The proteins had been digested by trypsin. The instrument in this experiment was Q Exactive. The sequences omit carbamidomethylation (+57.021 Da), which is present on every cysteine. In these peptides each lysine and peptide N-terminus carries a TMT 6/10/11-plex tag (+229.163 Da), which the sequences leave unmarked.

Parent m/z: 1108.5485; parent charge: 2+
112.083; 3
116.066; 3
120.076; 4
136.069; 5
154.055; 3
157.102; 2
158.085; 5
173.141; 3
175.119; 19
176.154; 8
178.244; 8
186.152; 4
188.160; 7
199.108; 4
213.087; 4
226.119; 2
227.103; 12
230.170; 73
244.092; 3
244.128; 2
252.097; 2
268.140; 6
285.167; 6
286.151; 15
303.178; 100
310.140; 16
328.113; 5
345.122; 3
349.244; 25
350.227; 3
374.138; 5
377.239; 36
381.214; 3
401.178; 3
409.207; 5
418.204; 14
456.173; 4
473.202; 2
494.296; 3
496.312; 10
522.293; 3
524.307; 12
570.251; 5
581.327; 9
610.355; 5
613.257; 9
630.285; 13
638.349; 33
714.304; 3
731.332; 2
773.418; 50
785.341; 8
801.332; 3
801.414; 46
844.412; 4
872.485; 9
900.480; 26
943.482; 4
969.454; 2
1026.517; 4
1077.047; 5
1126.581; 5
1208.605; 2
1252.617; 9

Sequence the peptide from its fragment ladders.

Precursor m/z 1108.5485 at 2+ works out to 2215.082 Da neutral mass.

Reading the y ions from the C-terminus, with water plus a proton (19.018) as the start:
y1 175.119: +156.101 = R
y2 303.178: +128.059 = Q
y3 418.204: +115.026 = D
y5 630.285: +212.081 = maybe D + P; order not shown
y6 731.332: +101.047 = T
y7 844.412: +113.080 = L/I
y8 943.482: +99.070 = V
Last y ion to whole peptide (MH+): 1272.61 = a stretch that the mass alone does not identify

b ions read from the N-terminal end; the starting point is a proton (1.007):
b1 377.239: +376.232 = F with the terminal +229.16
b2 524.307: +147.068 = F
b3 581.327: +57.020 = G
b4 638.349: +57.022 = G
b5 801.414: +163.065 = Y
b6 900.480: +99.066 = V
b8 1126.581: +226.101 = maybe E + P; order not shown

The complement of y 943.482 lies 147.03 from b 1126.581: M(+15.99)

So far the sequence reads FFGGYV<226.101>M(+15.99)VLT<212.081>DQR, with masses in place of the unread parts. L is written for L/I.

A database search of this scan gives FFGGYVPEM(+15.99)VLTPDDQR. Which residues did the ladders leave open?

The gap of 226.101 is PE, calculated 226.095.
The gap of 212.081 is PD, calculated 212.080.
Calculated mass 2215.082 Da; observed 2215.082 Da.

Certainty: confident
Peaks accounted for: 175.119 y1, 303.178 y2, 418.204 y3, 630.285 y5, 731.332 y6, 844.412 y7, 943.482 y8, 377.239 b1, 524.307 b2, 581.327 b3, 638.349 b4, 801.414 b5, 900.480 b6, 1126.581 b8, 285.167 y2-H2O, 286.151 y2-NH3, 401.178 y3-NH3, 613.257 y5-NH3, 714.304 y6-NH3, 1026.517 y9-CH4SO, 1252.617 y11-CH4SO, 349.244 a1, 496.312 a2, 610.355 a4, 773.418 a5, 872.485 a6, 199.108 int(TP), 213.087 int(PD), 227.103 int(PE), 244.092 int(DQ), 328.113 int(PDD), 374.138 int(PEM(+15.99)), 456.173 int(PDDQ), 230.170 whole tag